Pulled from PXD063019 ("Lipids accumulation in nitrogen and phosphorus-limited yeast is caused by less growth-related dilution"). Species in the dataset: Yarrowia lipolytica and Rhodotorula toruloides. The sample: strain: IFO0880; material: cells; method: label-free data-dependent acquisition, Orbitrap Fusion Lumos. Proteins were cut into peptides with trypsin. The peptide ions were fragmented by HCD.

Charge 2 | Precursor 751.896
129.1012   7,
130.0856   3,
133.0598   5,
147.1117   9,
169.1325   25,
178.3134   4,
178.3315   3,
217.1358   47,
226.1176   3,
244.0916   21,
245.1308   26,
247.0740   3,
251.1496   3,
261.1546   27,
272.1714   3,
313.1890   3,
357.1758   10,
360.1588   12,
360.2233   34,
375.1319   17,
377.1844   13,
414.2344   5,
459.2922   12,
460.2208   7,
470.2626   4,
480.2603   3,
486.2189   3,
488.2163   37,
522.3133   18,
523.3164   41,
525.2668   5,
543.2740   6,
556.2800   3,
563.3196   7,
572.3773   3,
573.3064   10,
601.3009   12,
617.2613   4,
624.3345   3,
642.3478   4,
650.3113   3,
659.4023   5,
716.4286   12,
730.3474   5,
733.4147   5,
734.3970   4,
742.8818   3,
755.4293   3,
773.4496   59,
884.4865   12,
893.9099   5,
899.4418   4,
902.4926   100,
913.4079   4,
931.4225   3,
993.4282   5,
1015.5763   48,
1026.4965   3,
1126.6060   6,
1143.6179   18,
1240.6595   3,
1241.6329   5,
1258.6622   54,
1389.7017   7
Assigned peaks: 129.10 y1-H2O; 130.09 y1-NH3; 147.11 y1; 217.14 a2; 244.09 int DQ; 245.13 b2; 247.07 int MD; 261.15 y2; 313.19 int VVN; 357.18 int DQI; 360.16 b3; 360.22 y3; 375.13 int MDQ; 459.29 y4; 460.22 a4; 486.22 int DQIE; 488.22 b4; 563.32 y11-H2O++; 572.38 y5; 573.31 a5; 601.30 b5; 659.40 y6; 716.43 y7; 730.35 b6; 773.45 y8; 884.49 y9-H2O; 902.49 y9; 913.41 b9-H2O; 931.42 b9; 1015.58 y10; 1026.50 b10-H2O; 1126.61 y11-NH3; 1240.66 y12-H2O; 1241.63 y12-NH3; 1258.66 y12; 1389.70 y13
ID: IMDQIEGGSLVVNK
Reliability: confident, 99%
Close rivals: none in contention
Modifications: none; Molecular formula: C64H111N17O22S; Theoretical neutral mass: 1501.7810 Da; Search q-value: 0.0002; Order not fixed by the main ion series: none